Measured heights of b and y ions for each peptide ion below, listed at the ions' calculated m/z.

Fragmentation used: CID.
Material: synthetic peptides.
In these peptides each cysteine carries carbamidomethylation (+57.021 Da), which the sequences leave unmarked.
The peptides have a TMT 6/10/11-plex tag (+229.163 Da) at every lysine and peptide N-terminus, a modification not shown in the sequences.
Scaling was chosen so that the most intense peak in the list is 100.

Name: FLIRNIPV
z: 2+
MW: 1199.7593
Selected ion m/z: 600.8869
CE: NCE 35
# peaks
[215.1390, 40] [y2]
[299.6872, 1] [y5++]
[328.2231, 2] [y3]
[356.2292, 2] [y6++]
[377.2386, 28] [b1]
[380.2576, 45] [b4++]
[412.7713, 2] [y7++]
[437.2790, 95] [b5++]
[442.2660, 6] [y4]
[490.3227, 41] [b2]
[493.8211, 100] [b6++]
[542.3475, 51] [b7++]
[603.4067, 11] [b3]
[711.4512, 22] [y6]
[759.5079, 7] [b4]
[824.5353, 39] [y7]
[873.5508, 13] [b5]
[986.6348, 40] [b6]

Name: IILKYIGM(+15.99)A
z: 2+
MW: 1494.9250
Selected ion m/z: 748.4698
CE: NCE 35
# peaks
[294.1118, 1] [y3]
[343.2543, 13] [b1]
[456.3383, 11] [b2]
[464.2622, 15] [y6++]
[545.3754, 35] [b5++]
[569.4224, 8] [b3]
[570.2592, 4] [y5]
[577.3463, 3] [y8++]
[601.9175, 100] [b6++]
[630.4282, 32] [b7++]
[703.9459, 38] [b8++]
[926.6803, 8] [b4]
[927.5171, 10] [y6]
[1040.6012, 8] [y7]
[1089.7437, 10] [b5]
[1153.6852, 16] [y8]
[1202.8276, 4] [b6]
[1259.8491, 2] [b7]

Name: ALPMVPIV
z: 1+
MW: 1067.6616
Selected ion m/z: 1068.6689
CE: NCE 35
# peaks
[301.2073, 3] [b1]
[328.2231, 4] [y3]
[414.2914, 34] [b2]
[427.2915, 1] [y4]
[511.3441, 3] [b3]
[642.3846, 39] [b4]
[655.3848, 5] [y6]
[741.4531, 100] [b5]
[768.4688, 3] [y7]
[838.5058, 1] [b6]
[951.5899, 6] [b7]

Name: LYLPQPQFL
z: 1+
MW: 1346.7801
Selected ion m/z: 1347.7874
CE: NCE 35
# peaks
[504.2816, 28] [y4]
[506.3176, 38] [b2]
[619.4017, 93] [b3]
[716.4544, 4] [b4]
[729.3930, 43] [y6]
[842.4771, 14] [y7]
[844.5130, 100] [b5]
[1005.5404, 5] [y8]
[1069.6244, 21] [b7]
[1216.6927, 48] [b8]

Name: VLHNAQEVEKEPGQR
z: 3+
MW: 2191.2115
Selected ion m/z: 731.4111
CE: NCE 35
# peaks
[290.1944, 2] [b3++]
[303.1775, 1] [y2]
[329.2386, 18] [b1]
[347.2159, 9] [b4++]
[360.1990, 1] [y3]
[382.7345, 7] [b5++]
[442.3227, 21] [b2]
[446.7637, 9] [b6++]
[457.2518, 100] [y4]
[472.2798, 25] [y6++]
[511.2850, 15] [b7++]
[536.8011, 3] [y7++]
[560.8193, 7] [b8++]
[579.3816, 15] [b3]
[586.2944, 38] [y5]
[625.3406, 3] [b9++]
[650.8566, 5] [y9++]
[693.4245, 11] [b4]
[714.8859, 14] [y10++]
[750.4044, 10] [y11++]
[764.4617, 7] [b5]
[803.9695, 16] [b10++]
[807.4258, 13] [y12++]
[868.4908, 82] [b11++]
[875.9553, 37] [y13++]
[892.5202, 6] [b6]
[932.4974, 57] [y14++]
[943.5522, 6] [y6]
[945.5279, 5] [b13++]
[1009.5572, 21] [b14++]
[1021.5628, 13] [b7]
[1072.5948, 6] [y7]
[1120.6312, 5] [b8]
[1171.6632, 5] [y8]
[1249.6738, 9] [b9]
[1300.7058, 2] [y9]
[1428.7644, 1] [y10]

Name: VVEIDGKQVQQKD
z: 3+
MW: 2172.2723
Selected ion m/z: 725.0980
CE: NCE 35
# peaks
[329.2386, 6] [b1]
[428.3070, 4] [b2]
[491.3027, 3] [y2]
[557.3496, 8] [b3]
[600.3737, 8] [b7++]
[619.3613, 4] [y3]
[664.4030, 16] [b8++]
[666.4060, 3] [y7++]
[670.4337, 3] [b4]
[694.9167, 100] [y8++]
[713.9371, 7] [b9++]
[747.4199, 5] [y4]
[752.4302, 4] [y9++]
[777.9664, 8] [b10++]
[785.4606, 43] [b5]
[808.9722, 11] [y10++]
[842.4821, 4] [b6]
[846.4882, 5] [y5]
[873.4935, 7] [y11++]
[923.0277, 25] [y12++]
[974.5468, 3] [y6]

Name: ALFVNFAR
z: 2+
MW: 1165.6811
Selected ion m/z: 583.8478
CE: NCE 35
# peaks
[175.1190, 15] [y1]
[246.1561, 3] [y2]
[301.2073, 42] [b1]
[377.2057, 2] [y6++]
[393.2245, 9] [y3]
[414.2914, 34] [b2]
[507.2674, 11] [y4]
[561.3598, 74] [b3]
[606.3358, 20] [y5]
[660.4282, 45] [b4]
[753.4042, 53] [y6]
[774.4711, 100] [b5]
[866.4883, 60] [y7]
[921.5396, 43] [b6]
[992.5767, 46] [b7]

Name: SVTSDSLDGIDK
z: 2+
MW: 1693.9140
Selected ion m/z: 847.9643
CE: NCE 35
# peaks
[317.2022, 10] [b1]
[376.2757, 56] [y1]
[416.2707, 10] [b2]
[445.2632, 2] [y6++]
[491.3027, 10] [y2]
[517.3184, 7] [b3]
[546.2927, 5] [y8++]
[604.3867, 7] [y3]
[640.3326, 4] [y10++]
[661.4082, 100] [y4]
[689.8668, 1] [y11++]
[719.3773, 62] [b5]
[776.4351, 17] [y5]
[806.4093, 17] [b6]
[889.5192, 6] [y6]
[919.4934, 7] [b7]
[976.5513, 47] [y7]
[1034.5204, 82] [b8]
[1091.5781, 12] [y8]
[1178.6102, 9] [y9]
[1204.6259, 10] [b10]
[1279.6578, 16] [y10]
[1319.6528, 45] [b11]
[1378.7263, 3] [y11]

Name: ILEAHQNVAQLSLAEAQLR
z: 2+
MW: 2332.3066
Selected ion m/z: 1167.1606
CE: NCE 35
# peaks
[343.2543, 6] [b1]
[416.2616, 1] [y3]
[456.3383, 7] [b2]
[487.2987, 11] [y4]
[585.3809, 25] [b3]
[603.3456, 2] [b9++]
[616.3413, 6] [y5]
[656.4180, 20] [b4]
[667.3749, 3] [b10++]
[687.3784, 8] [y6]
[723.9169, 2] [b11++]
[767.4330, 2] [b12++]
[770.9257, 1] [y14++]
[793.4769, 16] [b5]
[800.4625, 6] [y7]
[839.4552, 3] [y15++]
[859.4935, 2] [b14++]
[887.4945, 21] [y8]
[921.5355, 16] [b6]
[924.0148, 3] [b15++]
[939.4951, 2] [y17++]
[959.5334, 2] [b16++]
[996.0370, 6] [y18++]
[1000.5786, 12] [y9]
[1023.5627, 2] [b17++]
[1035.5785, 11] [b7]
[1080.1047, 3] [b18++]
[1128.6372, 13] [y10]
[1134.6469, 100] [b8]
[1199.6743, 21] [y11]
[1205.6840, 9] [b9]
[1298.7427, 11] [y12]
[1333.7426, 11] [b10]
[1412.7856, 22] [y13]
[1446.8267, 10] [b11]
[1533.8586, 4] [b12]
[1540.8442, 22] [y14]
[1646.9427, 4] [b13]
[1677.9031, 22] [y15]
[1717.9799, 4] [b14]
[1748.9402, 21] [y16]
[1847.0225, 8] [b15]
[1877.9828, 8] [y17]
[1918.0596, 2] [b16]
[1991.0669, 7] [y18]

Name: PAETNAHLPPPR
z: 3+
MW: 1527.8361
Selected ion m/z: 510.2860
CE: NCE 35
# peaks
[233.6423, 1] [y4++]
[272.1717, 2] [y2]
[358.7137, 4] [y6++]
[369.2245, 4] [y3]
[394.2323, 1] [y7++]
[398.2601, 1] [b2]
[466.2773, 100] [y4]
[475.7483, 61] [b7++]
[501.7776, 4] [y9++]
[527.3027, 5] [b3]
[532.2903, 47] [b8++]
[579.3613, 19] [y5]
[580.8167, 7] [b9++]
[628.3503, 3] [b4]
[629.3431, 1] [b10++]
[716.4202, 3] [y6]
[742.3933, 5] [b5]
[813.4304, 33] [b6]
[950.4893, 1] [b7]

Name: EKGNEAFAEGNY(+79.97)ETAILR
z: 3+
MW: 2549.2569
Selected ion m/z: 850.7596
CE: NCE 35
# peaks
[287.1896, 1] [y5++]
[288.2030, 5] [y2]
[358.7390, 3] [b2++]
[359.2128, 7] [b1]
[387.2497, 4] [b3++]
[401.2871, 10] [y3]
[444.2712, 6] [b4++]
[472.3242, 7] [y4]
[473.2257, 6] [y7++]
[508.7925, 40] [b5++]
[530.2472, 11] [y8++]
[544.3110, 48] [b6++]
[558.7579, 2] [y9++]
[573.3719, 18] [y5]
[617.8452, 70] [b7++]
[623.2792, 4] [y10++]
[653.3638, 62] [b8++]
[658.7977, 6] [y11++]
[702.4145, 10] [y6]
[716.4707, 10] [b2]
[717.8851, 100] [b9++]
[732.3320, 7] [y12++]
[746.3958, 17] [b10++]
[767.8505, 5] [y13++]
[773.4922, 7] [b3]
[803.4173, 30] [b11++]
[832.3718, 65] [y14++]
[887.5351, 6] [b4]
[889.3932, 4] [y15++]
[917.9040, 3] [y16++]
[924.9321, 9] [b12++]
[945.4442, 12] [y7]
[989.4534, 17] [b13++]
[1016.5777, 10] [b5]
[1039.9773, 5] [b14++]
[1059.4871, 13] [y8]
[1075.4958, 16] [b15++]
[1087.6147, 18] [b6]
[1096.5330, 11] [y17++]
[1116.5085, 44] [y9]
[1132.0378, 13] [b16++]
[1188.5798, 25] [b17++]
[1234.6832, 7] [b7]
[1245.5511, 7] [y10]
[1305.7203, 6] [b8]
[1316.5883, 15] [y11]
[1434.7629, 4] [b9]
[1463.6566, 6] [y12]
[1534.6937, 4] [y13]

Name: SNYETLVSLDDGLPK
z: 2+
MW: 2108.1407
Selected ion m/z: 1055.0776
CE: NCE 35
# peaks
[317.2022, 1] [b1]
[376.2757, 6] [y1]
[431.2452, 4] [b2]
[473.3285, 100] [y2]
[586.4125, 3] [y3]
[594.3085, 7] [b3]
[643.4340, 68] [y4]
[723.3511, 23] [b4]
[758.4610, 30] [y5]
[824.3987, 24] [b5]
[873.4879, 15] [y6]
[937.4828, 43] [b6]
[986.5720, 10] [y7]
[1036.5513, 39] [b7]
[1073.6040, 32] [y8]
[1123.5833, 14] [b8]
[1172.6724, 18] [y9]
[1236.6674, 4] [b9]
[1285.7565, 7] [y10]
[1351.6943, 33] [b10]
[1386.8042, 11] [y11]
[1466.7212, 60] [b11]
[1515.8468, 3] [y12]
[1523.7427, 12] [b12]
[1636.8268, 32] [b13]
[1678.9100, 2] [y13]
[1792.9530, 1] [y14]

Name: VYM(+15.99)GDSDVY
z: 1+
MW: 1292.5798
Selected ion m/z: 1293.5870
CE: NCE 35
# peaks
[492.3019, 12] [b2]
[639.3373, 7] [b3]
[696.3588, 2] [b4]
[802.2924, 1] [y7]
[811.3857, 45] [b5]
[898.4178, 6] [b6]
[965.3557, 6] [y8]
[1013.4447, 100] [b7]
[1112.5132, 95] [b8]

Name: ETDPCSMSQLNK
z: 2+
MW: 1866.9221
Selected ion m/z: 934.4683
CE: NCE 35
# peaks
[359.2128, 7] [b1]
[376.2757, 9] [y1]
[460.2605, 5] [b2]
[490.3187, 5] [y2]
[575.2874, 86] [b3]
[603.4027, 8] [y3]
[647.3282, 1] [y9++]
[672.3402, 1] [b4]
[704.8417, 2] [y10++]
[731.4613, 3] [y4]
[755.3656, 1] [y11++]
[818.4933, 8] [y5]
[832.3708, 3] [b5]
[919.4029, 4] [b6]
[949.5338, 3] [y6]
[1036.5658, 5] [y7]
[1050.4434, 3] [b7]
[1137.4753, 3] [b8]
[1196.5964, 1] [y8]
[1265.5339, 3] [b9]
[1293.6493, 100] [y9]
[1378.6180, 4] [b10]
[1408.6761, 3] [y10]
[1492.6609, 5] [b11]
[1509.7239, 6] [y11]